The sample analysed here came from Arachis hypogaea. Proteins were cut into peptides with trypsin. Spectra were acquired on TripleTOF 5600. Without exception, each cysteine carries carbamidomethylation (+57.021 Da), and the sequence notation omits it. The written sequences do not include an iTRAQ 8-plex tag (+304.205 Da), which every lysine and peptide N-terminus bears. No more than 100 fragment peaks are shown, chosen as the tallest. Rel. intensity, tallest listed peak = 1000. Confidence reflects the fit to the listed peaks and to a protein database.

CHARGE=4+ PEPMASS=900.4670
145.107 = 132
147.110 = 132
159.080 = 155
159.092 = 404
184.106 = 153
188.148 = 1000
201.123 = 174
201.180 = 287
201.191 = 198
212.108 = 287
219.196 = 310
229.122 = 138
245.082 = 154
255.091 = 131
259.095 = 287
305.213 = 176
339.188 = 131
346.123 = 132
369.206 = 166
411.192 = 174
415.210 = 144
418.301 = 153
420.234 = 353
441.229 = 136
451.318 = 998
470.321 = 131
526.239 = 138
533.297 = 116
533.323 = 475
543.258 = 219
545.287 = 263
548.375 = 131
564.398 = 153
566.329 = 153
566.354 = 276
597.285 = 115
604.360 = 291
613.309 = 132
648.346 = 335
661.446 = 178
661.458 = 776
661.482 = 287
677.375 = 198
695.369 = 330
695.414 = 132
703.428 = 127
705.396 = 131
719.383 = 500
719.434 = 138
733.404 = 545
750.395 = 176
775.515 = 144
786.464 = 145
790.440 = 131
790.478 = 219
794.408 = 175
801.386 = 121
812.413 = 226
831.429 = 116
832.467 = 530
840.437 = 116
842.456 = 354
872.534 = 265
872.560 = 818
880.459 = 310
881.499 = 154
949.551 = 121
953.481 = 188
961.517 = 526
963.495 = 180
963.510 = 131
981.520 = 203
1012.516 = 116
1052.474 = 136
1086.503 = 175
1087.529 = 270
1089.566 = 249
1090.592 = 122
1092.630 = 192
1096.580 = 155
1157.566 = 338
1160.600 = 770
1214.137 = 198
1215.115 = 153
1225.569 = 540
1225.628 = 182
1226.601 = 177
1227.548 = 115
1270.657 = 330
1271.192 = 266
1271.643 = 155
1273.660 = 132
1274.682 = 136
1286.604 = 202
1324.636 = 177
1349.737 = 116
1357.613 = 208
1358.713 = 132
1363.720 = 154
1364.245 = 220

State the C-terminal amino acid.
That is lysine (K).

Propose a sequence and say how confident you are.
IDDAIEQAIQWLDANQLAEADEFEDK (secure)

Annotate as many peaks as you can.
mz,ion
451.318,y(1)
566.354,y(2)
842.456,y(4)
1157.566,y(7)
1286.604,y(8)
418.301,b(1)
533.323,b(2)
648.346,b(3)
719.383,b(4)
832.467,b(5)
961.517,b(6)
1089.566,b(7)
1160.600,b(8)
677.375,y(3)-H2O
339.188,y(3)-H2O++
953.481,y(5)-H2O
543.258,internal QWLD
159.092,imm W
305.213,tag ion

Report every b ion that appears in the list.
b1, b2, b3, b4, b5, b6, b7 and b8.

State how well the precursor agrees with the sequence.
The calculated m/z equals 900.4557; accordingly, the error equals +12.6 ppm.